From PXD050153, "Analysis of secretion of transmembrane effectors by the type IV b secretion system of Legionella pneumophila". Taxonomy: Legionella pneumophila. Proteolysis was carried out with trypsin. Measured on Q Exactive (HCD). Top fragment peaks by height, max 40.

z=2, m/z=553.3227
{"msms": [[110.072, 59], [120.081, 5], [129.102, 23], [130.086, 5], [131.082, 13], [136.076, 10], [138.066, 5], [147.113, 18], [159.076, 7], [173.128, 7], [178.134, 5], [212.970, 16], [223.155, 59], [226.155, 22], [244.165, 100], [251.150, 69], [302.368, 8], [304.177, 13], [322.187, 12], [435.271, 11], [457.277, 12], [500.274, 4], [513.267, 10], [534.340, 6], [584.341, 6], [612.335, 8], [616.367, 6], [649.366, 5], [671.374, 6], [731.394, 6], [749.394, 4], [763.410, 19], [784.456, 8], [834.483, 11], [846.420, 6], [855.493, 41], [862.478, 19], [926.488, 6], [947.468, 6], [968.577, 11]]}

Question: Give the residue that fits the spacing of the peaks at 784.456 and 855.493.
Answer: Taking the difference yields 71.037, in agreement with alanine (A), residue mass 71.037.

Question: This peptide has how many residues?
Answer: It contains 11 residues.

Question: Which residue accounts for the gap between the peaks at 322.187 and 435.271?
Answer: Peak-to-peak difference 113.084; matches leucine or isoleucine (L/I), residue mass 113.084.

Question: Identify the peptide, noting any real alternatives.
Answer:
#1 HLAIVDGGVPK 99%

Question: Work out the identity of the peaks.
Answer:
| m/z | ion |
|---|---|
| 110.072 | H immonium |
| 129.102 | y1-H2O |
| 130.086 | y1-NH3 |
| 147.113 | y1 |
| 223.155 | a2 |
| 226.155 | y2-H2O |
| 244.165 | y2 |
| 251.150 | b2 |
| 304.177 | b3-H2O |
| 322.187 | b3 |
| 435.271 | b4 |
| 457.277 | y5 |
| 534.340 | b5 |
| 649.366 | b6 |
| 671.374 | y7 |
| 763.410 | b8 |
| 784.456 | y8 |
| 834.483 | a9 |
| 855.493 | y9 |
| 862.478 | b9 |
| 968.577 | y10 |